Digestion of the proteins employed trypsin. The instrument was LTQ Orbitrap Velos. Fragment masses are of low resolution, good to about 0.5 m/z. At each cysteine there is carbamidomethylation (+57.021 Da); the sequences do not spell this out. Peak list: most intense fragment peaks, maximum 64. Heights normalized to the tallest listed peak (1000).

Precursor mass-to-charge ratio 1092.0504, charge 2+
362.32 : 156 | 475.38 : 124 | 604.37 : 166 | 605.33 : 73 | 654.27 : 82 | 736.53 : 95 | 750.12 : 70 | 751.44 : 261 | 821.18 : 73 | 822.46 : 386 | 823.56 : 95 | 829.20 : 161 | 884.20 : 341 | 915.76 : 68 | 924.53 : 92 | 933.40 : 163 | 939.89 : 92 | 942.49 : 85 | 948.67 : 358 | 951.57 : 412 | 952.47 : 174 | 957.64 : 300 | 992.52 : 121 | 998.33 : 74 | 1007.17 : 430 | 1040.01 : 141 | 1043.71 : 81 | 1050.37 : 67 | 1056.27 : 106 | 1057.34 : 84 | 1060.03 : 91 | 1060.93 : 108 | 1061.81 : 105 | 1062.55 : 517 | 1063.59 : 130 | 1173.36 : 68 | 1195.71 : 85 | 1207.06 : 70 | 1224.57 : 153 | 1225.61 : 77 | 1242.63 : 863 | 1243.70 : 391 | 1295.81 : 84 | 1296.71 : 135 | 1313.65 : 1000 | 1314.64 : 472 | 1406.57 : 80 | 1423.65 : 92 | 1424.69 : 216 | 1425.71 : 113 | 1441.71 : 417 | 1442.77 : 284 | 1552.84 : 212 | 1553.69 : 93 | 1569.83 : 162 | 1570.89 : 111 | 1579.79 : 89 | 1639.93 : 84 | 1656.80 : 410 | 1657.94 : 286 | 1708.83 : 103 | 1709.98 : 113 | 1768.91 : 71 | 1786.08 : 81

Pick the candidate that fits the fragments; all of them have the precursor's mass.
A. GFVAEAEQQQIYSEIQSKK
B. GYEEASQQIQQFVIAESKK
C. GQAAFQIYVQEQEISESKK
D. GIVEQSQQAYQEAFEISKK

Answer: D (GIVEQSQQAYQEAFEISKK).

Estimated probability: 99%
Ions assigned: 362.32 (y3); 475.38 (y4); 604.37 (y5); 605.33 (y5 isotope); 751.44 (y6); 822.46 (y7); 823.56 (y7 isotope); 829.20 (y14^2+); 924.53 (b9-NH3); 948.67 (y16-H2O^2+); 951.57 (y8); 952.47 (y8 isotope); 957.64 (y16^2+); 1007.17 (y17^2+); 1062.55 (y9-NH3); 1224.57 (y10-H2O); 1242.63 (y10); 1243.70 (y10 isotope); 1296.71 (y11-NH3); 1313.65 (y11); 1314.64 (y11 isotope); 1423.65 (y12-H2O); 1424.69 (y12-NH3); 1425.71 (y12-NH3 isotope); 1441.71 (y12); 1442.77 (y12 isotope); 1552.84 (y13-NH3); 1553.69 (y13-NH3 isotope); 1569.83 (y13); 1570.89 (y13 isotope); 1579.79 (b14); 1656.80 (y14); 1657.94 (y14 isotope); 1708.83 (b15); 1709.98 (b15 isotope)